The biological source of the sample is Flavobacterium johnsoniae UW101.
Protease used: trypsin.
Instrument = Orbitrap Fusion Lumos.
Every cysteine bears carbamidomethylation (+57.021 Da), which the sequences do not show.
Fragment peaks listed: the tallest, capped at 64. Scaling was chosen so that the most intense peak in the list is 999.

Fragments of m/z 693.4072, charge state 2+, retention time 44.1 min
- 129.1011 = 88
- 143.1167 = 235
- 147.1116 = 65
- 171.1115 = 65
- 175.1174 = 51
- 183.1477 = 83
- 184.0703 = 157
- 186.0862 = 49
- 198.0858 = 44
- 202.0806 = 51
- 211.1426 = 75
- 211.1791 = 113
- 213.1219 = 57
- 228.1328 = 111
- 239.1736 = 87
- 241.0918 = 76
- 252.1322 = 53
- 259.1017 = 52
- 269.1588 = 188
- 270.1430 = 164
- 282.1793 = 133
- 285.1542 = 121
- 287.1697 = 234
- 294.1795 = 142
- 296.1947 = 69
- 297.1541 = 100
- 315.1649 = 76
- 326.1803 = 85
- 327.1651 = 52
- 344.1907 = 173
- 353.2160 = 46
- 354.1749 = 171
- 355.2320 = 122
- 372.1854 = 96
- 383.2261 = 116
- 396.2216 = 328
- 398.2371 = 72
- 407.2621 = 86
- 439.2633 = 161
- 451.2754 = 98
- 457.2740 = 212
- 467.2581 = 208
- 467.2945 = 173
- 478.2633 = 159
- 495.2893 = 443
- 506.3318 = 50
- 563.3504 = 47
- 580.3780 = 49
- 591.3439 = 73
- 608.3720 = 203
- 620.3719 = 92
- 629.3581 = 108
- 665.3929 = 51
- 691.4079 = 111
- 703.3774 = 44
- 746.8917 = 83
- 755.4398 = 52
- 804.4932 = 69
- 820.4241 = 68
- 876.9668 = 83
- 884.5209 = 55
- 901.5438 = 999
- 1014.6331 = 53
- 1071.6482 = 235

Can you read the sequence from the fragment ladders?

From precursor m/z 693.4072 and charge 2+, the neutral mass comes to 1384.800 Da.

y series, read from the C-terminus, starting from water plus a proton (19.018):
y1 147.1116: +128.0938 = K
y2 294.1795: +147.0679 = F
y3 407.2621: +113.0826 = L/I
y4 506.3318: +99.0697 = V
y5 620.3719: +114.0401 = N
y6 691.4079: +71.0360 = A
y7 804.4932: +113.0853 = L/I
y8 901.5438: +97.0506 = P
y9 1014.6331: +113.0893 = L/I
y10 1071.6482: +57.0151 = G
The gap from the last y ion to the whole peptide (MH+) is 314.16, which corresponds to a mass that would fit K + W

b series, read from the N-terminus, beginning at a proton (1.007):
b ion 202.0806: +201.0733 = a mass that would fit N + S
b ion 315.1649: +113.0843 = L/I
b ion 372.1854: +57.0205 = G

These singly charged ions give only part of the sequence: [201.0733]LGLPLANVLFK. L is written for L/I.

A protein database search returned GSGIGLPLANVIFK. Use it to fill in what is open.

GSG weighs 201.075, for the gap of 201.0733.
Whole peptide: calculated 1384.808 Da, measured 1384.800.

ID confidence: 99%
Peak identities: y1-H2O+ = 129.1011, y1+ = 147.1116, b3-H2O+ = 184.0703, b3+ = 202.0806, internal GIG = 228.1328, internal PLA = 282.1793, internal ANV = 285.1542, a4+ = 287.1697, y2+ = 294.1795, b4-H2O+ = 297.1541, b4+ = 315.1649, a5+ = 344.1907, b5-H2O+ = 354.1749, b5+ = 372.1854, internal PLAN = 396.2216, internal LANV = 398.2371, y3+ = 407.2621, y8++ = 451.2754, b6-H2O+ = 467.2581, internal PLANV = 495.2893, y4+ = 506.3318, internal PLANVI = 608.3720, y5+ = 620.3719, y6+ = 691.4079, y7+ = 804.4932, y8-NH3+ = 884.5209, y8+ = 901.5438, y9+ = 1014.6331, y10+ = 1071.6482